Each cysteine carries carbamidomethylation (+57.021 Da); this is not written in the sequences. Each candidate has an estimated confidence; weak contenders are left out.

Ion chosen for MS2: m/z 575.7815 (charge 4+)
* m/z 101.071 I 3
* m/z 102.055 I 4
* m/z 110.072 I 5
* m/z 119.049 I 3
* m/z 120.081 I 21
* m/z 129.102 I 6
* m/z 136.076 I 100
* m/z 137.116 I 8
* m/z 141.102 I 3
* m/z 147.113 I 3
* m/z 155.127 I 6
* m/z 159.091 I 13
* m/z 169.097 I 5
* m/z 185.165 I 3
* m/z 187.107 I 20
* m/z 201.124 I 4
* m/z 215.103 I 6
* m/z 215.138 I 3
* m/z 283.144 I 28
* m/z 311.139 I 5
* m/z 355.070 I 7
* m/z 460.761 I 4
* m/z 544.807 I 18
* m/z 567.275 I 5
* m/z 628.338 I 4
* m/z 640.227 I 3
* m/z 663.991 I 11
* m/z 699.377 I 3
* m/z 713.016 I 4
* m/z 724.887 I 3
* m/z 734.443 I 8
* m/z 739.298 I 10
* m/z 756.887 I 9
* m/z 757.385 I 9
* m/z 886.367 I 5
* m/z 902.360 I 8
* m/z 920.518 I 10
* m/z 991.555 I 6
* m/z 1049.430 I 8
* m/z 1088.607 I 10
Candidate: YFSTCKNWYKKSICGQKT isolated at M+1
Match probability: 45%
Not ruled out: YFSTCKN[Deamidated]WYKKSICGQKT (10%)
Measured neutral mass: 2299.097 Da (M+1 peak)
Assigned peaks (best match):
136.076: immonium Y
283.144: a2
120.081: immonium F
159.091: immonium W
757.385: y12++ M+1
756.887: y12++
311.139: b2
102.055: y1-H2O
201.124: internal SI
101.071: immonium Q

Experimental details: Sampled organism(s): Homo sapiens. The sample: material: breast tumour tissue (FFPE) spiked with super-SILAC mix. Fragmented by HCD.